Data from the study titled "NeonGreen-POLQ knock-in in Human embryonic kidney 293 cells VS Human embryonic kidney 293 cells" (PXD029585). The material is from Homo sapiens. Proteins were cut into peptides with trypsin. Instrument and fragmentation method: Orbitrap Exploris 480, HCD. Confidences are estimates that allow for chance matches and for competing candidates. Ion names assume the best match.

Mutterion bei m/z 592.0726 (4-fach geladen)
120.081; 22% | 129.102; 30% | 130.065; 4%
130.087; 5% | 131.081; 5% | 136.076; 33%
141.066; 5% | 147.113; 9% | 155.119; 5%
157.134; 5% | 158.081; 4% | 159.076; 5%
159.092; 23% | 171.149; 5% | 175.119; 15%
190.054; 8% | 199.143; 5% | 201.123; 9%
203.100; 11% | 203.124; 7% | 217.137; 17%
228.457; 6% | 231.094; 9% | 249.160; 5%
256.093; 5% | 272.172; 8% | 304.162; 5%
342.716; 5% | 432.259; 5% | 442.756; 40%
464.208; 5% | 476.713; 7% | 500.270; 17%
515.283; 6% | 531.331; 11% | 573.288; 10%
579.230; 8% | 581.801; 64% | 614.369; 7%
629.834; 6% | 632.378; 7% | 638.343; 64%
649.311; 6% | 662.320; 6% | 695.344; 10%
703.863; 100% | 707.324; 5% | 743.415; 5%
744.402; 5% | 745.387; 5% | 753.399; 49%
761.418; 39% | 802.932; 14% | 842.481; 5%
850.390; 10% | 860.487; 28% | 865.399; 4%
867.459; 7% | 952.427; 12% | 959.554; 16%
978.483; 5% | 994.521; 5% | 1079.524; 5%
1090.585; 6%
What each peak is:
mz,ion
175.12,y1 +R
272.17,y2 +P
342.72,y5^2+ +KQR
442.76,y7^2+ +AE
500.27,y8^2+ +D
581.80,y9^2+ +Y
638.34,y10^2+ +I
703.86,y11^2+ +M
753.40,y12^2+ +V
802.93,y13^2+ +V
867.46,y14^2+ +E
432.26,b4
531.33,b5 +V
632.38,b6 +T
761.42,b7 +E
860.49,b8 +V
959.55,b9 +V
573.29,y9-NH3^2+
629.83,y10-NH3^2+
695.34,y11-NH3^2+
614.37,b6-H2O
743.42,b7-H2O
842.48,b8-H2O
171.15,internal VV-CO
199.14,internal VV
201.12,internal VT
120.08,F immonium
136.08,Y immonium
Peptide call: KFGVVTEVVMIYDAEKQRPR - 99%
PTMs: none; Molecular formula: C106H173N29O30S; Intensity explained: 69%; Source protein: DAZ-associated protein 1 (DAZAP1, Q96EP5); Protein positions: 135-154; Protein's organism: Homo sapiens; Observed mass: 2364.261 Da
Another precursor seems to contribute: KGTDIM[Oxidation]YTGTLDCWR (3+), giving y3 464.21, b5 515.28, y4 579.23, b6 662.32, y7 850.39